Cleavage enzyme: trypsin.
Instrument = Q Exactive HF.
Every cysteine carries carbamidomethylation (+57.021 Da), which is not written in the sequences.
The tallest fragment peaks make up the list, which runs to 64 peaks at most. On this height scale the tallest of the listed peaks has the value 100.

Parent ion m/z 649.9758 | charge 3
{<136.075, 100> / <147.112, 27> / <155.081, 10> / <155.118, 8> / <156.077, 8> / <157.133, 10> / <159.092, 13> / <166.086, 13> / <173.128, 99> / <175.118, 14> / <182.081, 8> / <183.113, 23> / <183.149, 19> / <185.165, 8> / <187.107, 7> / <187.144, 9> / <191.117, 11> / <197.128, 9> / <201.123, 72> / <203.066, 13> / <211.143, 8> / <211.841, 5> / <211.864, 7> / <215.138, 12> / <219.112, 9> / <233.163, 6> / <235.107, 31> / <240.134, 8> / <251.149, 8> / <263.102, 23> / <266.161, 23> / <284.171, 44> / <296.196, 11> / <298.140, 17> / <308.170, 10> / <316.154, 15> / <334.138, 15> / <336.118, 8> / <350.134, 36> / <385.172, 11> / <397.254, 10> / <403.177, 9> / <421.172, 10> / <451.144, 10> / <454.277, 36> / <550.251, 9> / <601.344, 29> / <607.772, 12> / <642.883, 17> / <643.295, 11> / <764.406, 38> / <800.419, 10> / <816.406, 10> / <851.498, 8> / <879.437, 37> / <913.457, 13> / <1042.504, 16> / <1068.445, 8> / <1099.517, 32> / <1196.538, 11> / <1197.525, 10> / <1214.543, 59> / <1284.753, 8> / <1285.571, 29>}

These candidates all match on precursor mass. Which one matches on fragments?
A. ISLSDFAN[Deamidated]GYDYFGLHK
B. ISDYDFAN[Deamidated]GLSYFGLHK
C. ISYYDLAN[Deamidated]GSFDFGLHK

A. Matched b and y fragment ions: 14 for A, 8 for B and 6 for C.

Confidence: very strong, 99%
Peak identities: 136.075 -> imm. Y; 173.128 -> a2; 201.123 -> b2; 1214.543 -> y10; 284.171 -> y2; 764.406 -> y6; 879.437 -> y7; 454.277 -> y4; 350.134 -> SDF internal; 1099.517 -> y9; 235.107 -> DF-CO internal; 1285.571 -> y11; 601.344 -> y5; 147.112 -> y1; 263.102 -> DF internal; 183.113 -> b2-H2O; 266.161 -> y2-H2O; 1042.504 -> y8; 334.138 -> DFA internal; 203.066 -> SD internal; 607.772 -> y10²⁺; 296.196 -> b3-H2O; 1196.538 -> y10-H2O; 191.117 -> FA-CO internal; 643.295 -> y11²⁺; 451.144 -> N[Deamidated]GYD internal; 397.254 -> y3; 308.170 -> GLH internal; 1197.525 -> y10-NH3; 421.172 -> SDFA internal; 219.112 -> FA internal; 251.149 -> LH internal; 336.118 -> N[Deamidated]GY internal